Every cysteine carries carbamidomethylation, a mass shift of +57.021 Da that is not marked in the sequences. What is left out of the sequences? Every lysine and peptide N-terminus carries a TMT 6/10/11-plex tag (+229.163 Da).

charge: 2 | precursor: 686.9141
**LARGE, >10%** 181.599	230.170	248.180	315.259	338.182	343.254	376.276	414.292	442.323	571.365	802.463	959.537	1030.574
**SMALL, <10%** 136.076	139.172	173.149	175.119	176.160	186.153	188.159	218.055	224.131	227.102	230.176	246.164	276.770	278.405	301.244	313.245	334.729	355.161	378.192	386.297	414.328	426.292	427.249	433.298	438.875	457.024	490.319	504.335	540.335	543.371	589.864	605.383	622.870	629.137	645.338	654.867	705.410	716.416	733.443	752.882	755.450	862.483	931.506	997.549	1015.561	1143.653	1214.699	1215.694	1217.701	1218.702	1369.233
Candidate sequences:
1) IVEPSQNK (almost certain)
Precursor mass error: +0.6 ppm
Intensity explained: 57%
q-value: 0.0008
Species: Rattus norvegicus
Precursor neutral mass: 1371.814 Da
Order not shown by the fragments: none
Fragment assignments:
230.17: cleaved tag
343.25: b1
802.46: y5
315.26: a1
571.37: b3
376.28: y1
442.32: b2
1030.57: y7
490.32: y2
931.51: y6
705.41: y4
543.37: a3
997.55: b7
755.45: b5
414.33: a2

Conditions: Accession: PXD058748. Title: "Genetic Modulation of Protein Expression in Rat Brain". Species of origin: Rattus norvegicus. Recorded for this sample: material: whole brain. Enzyme: trypsin. Run on Orbitrap Fusion, fragmented with HCD.